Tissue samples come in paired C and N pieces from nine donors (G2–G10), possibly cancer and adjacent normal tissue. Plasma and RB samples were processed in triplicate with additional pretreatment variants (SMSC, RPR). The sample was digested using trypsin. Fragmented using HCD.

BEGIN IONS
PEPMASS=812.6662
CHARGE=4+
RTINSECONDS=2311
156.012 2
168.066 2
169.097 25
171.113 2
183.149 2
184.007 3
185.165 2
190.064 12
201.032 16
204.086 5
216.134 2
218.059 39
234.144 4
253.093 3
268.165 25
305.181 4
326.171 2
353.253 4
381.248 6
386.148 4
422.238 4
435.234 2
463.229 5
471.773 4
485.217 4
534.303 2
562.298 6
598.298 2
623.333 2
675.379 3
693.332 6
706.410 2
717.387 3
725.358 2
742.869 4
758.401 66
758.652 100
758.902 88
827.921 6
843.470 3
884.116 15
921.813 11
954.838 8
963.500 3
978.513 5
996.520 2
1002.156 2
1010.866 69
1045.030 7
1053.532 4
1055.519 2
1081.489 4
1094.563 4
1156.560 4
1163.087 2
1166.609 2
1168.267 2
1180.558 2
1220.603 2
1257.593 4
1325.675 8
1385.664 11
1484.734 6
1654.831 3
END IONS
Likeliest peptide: GC[Carbamidomethyl]PAVLPIDHVYGTLGIVGATTTQRYSDASK
Chance of being right: 99%
Other possibilities: -
Modifications: carbamidomethylation on C2; Calculated mass: 3246.6343 Da; Error: +0.4 ppm; Bond coverage: 18 of 30; Precursor neutral mass: 3246.636 Da; Order taken from the database: G1-C2, P7-I8, G13-L15, G16-I17, G19-A20, T23-D28, S30-K31
Peak labels: 190.064 (a2), 216.134 (y2-H2O), 218.059 (b2), 234.144 (y2), 268.165 (internal PAV), 305.181 (y3), 326.171 (internal PID), 381.248 (internal PAVL), 386.148 (b4), 463.229 (internal PIDH), 485.217 (b5), 562.298 (internal PIDHV), 598.298 (b6), 693.332 (y13++), 725.358 (internal PIDHVY), 742.869 (y14++), 758.401 (y29++++), 758.652 (y29++++ M+1), 758.902 (y29++++ M+2), 827.921 (y16++), 884.116 (y25+++), 921.813 (y26+++), 954.838 (y27+++), 963.500 (y19++), 978.513 (y28+++), 1010.866 (y29+++), 1045.030 (y20++), 1055.519 (y9), 1094.563 (y21++), 1156.560 (y10), 1163.087 (y22++), 1220.603 (y23++), 1257.593 (y11), 1325.675 (y25++), 1385.664 (y13), 1484.734 (y14), 1654.831 (y16)